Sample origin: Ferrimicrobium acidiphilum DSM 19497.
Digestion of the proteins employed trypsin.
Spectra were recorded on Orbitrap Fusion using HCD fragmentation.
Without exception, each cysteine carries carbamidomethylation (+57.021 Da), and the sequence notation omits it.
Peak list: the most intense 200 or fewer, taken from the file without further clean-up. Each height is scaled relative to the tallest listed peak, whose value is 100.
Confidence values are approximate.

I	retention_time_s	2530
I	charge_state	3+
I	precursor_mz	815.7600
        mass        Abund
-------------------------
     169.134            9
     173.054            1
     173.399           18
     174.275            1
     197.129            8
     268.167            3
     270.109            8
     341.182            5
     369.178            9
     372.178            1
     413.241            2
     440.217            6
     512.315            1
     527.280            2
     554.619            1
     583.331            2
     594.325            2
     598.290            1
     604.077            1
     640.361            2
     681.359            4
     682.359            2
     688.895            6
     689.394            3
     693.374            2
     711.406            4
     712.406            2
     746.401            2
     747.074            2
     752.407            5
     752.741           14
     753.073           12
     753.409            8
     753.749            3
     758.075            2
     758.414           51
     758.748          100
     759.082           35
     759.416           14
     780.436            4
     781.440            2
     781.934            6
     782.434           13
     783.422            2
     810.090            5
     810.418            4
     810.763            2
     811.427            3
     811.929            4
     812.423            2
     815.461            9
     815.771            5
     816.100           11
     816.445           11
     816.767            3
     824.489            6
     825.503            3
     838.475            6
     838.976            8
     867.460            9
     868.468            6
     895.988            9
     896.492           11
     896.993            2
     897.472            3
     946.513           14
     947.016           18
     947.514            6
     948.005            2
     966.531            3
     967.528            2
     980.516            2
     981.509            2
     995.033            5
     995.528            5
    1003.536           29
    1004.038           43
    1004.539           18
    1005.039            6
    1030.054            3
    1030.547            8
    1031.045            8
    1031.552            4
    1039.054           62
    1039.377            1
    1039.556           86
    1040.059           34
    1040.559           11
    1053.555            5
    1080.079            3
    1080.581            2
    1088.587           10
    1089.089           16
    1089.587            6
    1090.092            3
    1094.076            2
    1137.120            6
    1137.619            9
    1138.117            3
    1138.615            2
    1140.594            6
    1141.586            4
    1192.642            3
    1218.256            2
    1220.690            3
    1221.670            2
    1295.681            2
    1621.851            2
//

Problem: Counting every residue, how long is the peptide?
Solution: Residues: 22.

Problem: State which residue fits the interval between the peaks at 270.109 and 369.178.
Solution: The distance between the peaks is 99.069, which fits the residue mass of valine (V), 99.068.

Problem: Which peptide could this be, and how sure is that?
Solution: GDPVANTDLWRPLLDQALHTGR
Match probability: 99%

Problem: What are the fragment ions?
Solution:
  173.054 b2
  268.167 int. PVA
  270.109 b3
  341.182 a4
  369.178 b4
  440.217 b5
  583.331 y5
  688.895 y12(2+)
  689.394 y12(2+) isotope
  758.414 y20(3+)
  758.748 y20(3+) isotope
  759.082 y20(3+) 2nd isotope
  759.416 y20(3+) 3rd isotope
  781.934 y13(2+)
  782.434 y7
  810.090 precursor-NH3(3+)
  810.418 precursor-NH3(3+) isotope
  838.475 y14(2+)
  838.976 y14(2+) isotope
  895.988 y15(2+)
  896.492 y15(2+) isotope
  896.993 y15(2+) 2nd isotope
  946.513 y16(2+)
  947.016 y16(2+) isotope
  947.514 y16(2+) 2nd isotope
  1003.536 y17(2+)
  1004.038 y17(2+) isotope
  1004.539 y17(2+) 2nd isotope
  1005.039 y17(2+) 3rd isotope
  1030.054 y18-H2O(2+)
  1030.547 y18-NH3(2+)
  1031.045 y18-NH3(2+) isotope
  1031.552 y18-NH3(2+) 2nd isotope
  1039.054 y18(2+)
  1039.556 y18(2+) isotope
  1040.059 y18(2+) 2nd isotope
  1040.559 y18(2+) 3rd isotope
  1080.079 y19-NH3(2+)
  1080.581 y19-NH3(2+) isotope
  1088.587 y19(2+)
  1089.089 y19(2+) isotope
  1089.587 y19(2+) 2nd isotope
  1090.092 y19(2+) 3rd isotope
  1137.120 y20(2+)
  1137.619 y20(2+) isotope
  1138.117 y20(2+) 2nd isotope
  1138.615 y20(2+) 3rd isotope